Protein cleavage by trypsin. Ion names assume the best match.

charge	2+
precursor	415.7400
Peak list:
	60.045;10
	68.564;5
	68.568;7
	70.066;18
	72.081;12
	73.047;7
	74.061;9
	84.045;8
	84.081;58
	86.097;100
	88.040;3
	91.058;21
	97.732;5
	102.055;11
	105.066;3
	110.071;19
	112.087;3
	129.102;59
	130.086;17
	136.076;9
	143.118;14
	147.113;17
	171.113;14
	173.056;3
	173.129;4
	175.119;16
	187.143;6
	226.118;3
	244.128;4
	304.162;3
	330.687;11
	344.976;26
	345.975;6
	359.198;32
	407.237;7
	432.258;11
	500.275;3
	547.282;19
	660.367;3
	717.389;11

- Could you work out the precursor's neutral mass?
  Mass (neutral) 829.465 Da, computed as (m/z − 1.00728) × 2.

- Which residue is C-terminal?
  Arginine (R).

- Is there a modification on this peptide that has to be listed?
  No, none to report.

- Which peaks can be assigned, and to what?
  y1 +R = 175.12; y2 +E = 304.16; y3 +K = 432.26; y4 +D = 547.28; y5 +I = 660.37; y5(2+) = 330.69; y6 +G = 717.39; y6(2+) = 359.20; b2 +LG = 171.11; a2 = 143.12; E-18 immonium = 84.05; K-17 immonium = 84.08; L/I immonium = 86.10; D immonium = 88.04; E immonium = 102.06; R-17 immonium = 112.09

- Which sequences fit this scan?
  LGIDKER (0.99)